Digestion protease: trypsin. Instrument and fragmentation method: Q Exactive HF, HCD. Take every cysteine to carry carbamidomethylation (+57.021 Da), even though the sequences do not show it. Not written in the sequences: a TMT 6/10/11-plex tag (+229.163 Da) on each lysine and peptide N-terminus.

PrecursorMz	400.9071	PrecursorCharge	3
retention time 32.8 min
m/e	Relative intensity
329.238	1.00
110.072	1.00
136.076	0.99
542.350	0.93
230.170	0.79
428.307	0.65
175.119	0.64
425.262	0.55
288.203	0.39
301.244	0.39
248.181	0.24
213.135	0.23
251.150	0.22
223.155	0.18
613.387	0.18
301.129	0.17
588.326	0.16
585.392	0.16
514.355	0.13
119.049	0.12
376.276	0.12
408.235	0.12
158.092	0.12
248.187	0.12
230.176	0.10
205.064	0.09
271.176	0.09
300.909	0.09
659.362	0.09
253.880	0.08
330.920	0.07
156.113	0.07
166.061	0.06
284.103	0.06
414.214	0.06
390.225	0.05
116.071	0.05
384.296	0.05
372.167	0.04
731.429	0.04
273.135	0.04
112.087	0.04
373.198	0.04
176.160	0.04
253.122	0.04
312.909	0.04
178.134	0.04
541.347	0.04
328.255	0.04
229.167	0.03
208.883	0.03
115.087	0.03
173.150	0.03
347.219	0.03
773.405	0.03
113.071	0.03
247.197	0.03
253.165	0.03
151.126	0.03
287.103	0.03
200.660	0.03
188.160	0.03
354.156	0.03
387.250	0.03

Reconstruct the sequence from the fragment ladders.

The precursor's neutral mass is 1199.699 Da, given m/z 400.9071 and charge 3+.

y series, read from the C-terminus, starting from water plus a proton (19.018):
y1 175.119: +156.101 = R
y2 288.203: +113.084 = L/I
y3 425.262: +137.059 = H
y4 588.326: +163.064 = Y
y5 659.362: +71.036 = A
y6 773.405: +114.043 = N
The gap from the last y ion to the whole peptide (MH+) is 427.30, which corresponds to possibly V + V, after taking off the terminal +229.16

Starting from a proton (1.007), the b series reads from the N-terminus:
b1 329.238: +328.231 = V with the terminal +229.16
b2 428.307: +99.069 = V
b3 542.350: +114.043 = N
b4 613.387: +71.037 = A

Peptide match VVNAYHLR; calc. mass 1199.698 Da. These steps cannot tell L from I.

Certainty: 99%
Peak annotations: imm. H (110.07); imm. R-NH3 (112.09); imm. Y (136.08); y1-NH3 (158.09); y1 (175.12); y3^2 (213.14); int. HL-CO (223.16); intact tag (230.17); int. HL (251.15); y2-NH3 (271.18); int. YH-CO (273.14); y2 (288.20); int. YH (301.13); a1 (301.24); b1 (329.24); int. AYH (372.17); y3-NH3 (408.24); int. YHL (414.21); y3 (425.26); b2 (428.31); a3 (514.36); b3 (542.35); a4 (585.39); y4 (588.33); b4 (613.39); y5 (659.36); y6 (773.41)